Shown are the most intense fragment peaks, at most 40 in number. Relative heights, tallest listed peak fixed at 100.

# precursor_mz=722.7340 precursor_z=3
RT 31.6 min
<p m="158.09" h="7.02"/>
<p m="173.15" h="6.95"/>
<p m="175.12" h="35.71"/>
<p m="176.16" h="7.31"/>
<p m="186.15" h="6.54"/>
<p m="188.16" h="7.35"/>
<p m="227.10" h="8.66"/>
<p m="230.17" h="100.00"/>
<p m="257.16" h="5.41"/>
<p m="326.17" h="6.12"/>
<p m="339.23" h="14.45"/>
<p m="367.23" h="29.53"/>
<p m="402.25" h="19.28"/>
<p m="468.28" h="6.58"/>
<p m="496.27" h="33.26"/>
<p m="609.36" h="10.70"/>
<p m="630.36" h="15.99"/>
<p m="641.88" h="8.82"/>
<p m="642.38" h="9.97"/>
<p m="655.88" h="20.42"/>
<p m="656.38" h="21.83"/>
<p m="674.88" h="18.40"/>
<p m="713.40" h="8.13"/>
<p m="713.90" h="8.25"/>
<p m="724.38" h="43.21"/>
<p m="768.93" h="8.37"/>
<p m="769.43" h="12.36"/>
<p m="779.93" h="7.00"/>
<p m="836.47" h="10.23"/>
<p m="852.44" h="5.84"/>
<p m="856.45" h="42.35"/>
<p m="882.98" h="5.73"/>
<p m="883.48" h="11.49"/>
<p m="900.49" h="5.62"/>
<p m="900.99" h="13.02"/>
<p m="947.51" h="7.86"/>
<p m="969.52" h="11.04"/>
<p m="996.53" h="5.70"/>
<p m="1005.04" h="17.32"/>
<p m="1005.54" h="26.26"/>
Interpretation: (tmt)-HEIDQTK(tmt)PEVEQVR
Reliability: 99%
Other possibilities: none close
PTMs: a TMT 6/10/11-plex tag on the N-terminus and a TMT 6/10/11-plex tag on K7
Precursor error: -2.1 ppm
Intensity explained: 75%
Backbone bonds with an ion: 9 of 13
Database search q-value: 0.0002
Taxon: Drosophila melanogaster
Neutral mass: 2165.180 Da
Assigned peaks: 158.09 y1-NH3, 175.12 y1, 227.10 internal PE, 230.17 tag ion, 257.16 y2-NH3, 326.17 internal PEV, 339.23 a1, 367.23 b1, 402.25 y3, 468.28 a2, 496.27 b2, 609.36 b3, 630.36 y5, 655.88 b7^2, 656.38 b7^2 iso1, 713.40 y10-NH3^2, 713.90 y10-NH3^2 iso1, 724.38 b4, 768.93 b9^2, 769.43 b9^2 iso1, 852.44 b5, 856.45 y7, 882.98 b11^2, 883.48 b11^2 iso1, 900.49 y13^2

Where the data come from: The sample derives from Drosophila melanogaster. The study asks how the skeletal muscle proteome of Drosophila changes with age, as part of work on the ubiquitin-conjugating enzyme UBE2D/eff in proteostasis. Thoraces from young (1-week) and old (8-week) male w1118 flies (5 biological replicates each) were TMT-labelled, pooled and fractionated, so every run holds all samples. Conditions of this sample: run type: fraction series; strain: w1118; material: thorax (skeletal muscle), male; mixed conditions: age 1 week and 8 weeks; fraction: 1. Protein digestion was performed with trypsin. Acquired on Orbitrap Fusion with HCD.